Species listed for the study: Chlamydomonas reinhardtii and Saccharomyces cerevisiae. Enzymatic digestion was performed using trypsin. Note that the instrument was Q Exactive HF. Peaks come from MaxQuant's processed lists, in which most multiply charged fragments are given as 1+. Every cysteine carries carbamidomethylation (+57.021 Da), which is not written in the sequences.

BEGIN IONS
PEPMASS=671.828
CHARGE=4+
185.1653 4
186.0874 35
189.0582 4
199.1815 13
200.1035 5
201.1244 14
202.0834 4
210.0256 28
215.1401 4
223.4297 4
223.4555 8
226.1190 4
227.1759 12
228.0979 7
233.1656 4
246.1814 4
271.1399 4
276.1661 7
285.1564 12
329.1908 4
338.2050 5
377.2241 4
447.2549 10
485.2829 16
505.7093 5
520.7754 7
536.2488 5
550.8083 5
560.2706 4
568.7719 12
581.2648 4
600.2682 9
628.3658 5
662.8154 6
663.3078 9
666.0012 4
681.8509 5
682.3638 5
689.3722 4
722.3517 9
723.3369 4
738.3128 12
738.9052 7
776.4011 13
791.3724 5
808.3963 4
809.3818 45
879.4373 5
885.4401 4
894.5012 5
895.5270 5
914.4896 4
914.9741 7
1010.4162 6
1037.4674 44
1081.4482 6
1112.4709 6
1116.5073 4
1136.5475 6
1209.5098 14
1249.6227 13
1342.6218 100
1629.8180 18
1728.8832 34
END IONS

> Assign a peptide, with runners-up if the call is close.
TVNEHANDEAQLLLVGNKSDMETR (99%)

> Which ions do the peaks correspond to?
201.1244 is b2; 271.1399 is internal VGN; 276.1661 is y2; 505.7093 is b9^2; 536.2488 is y4; 568.7719 is y10^2; 581.2648 is b5; 681.8509 is y12^2; 738.3128 is y6; 1010.4162 is b9; 1037.4674 is y9; 1081.4482 is b10; 1136.5475 is y10; 1209.5098 is b11; 1249.6227 is y11; 1629.8180 is b15-H2O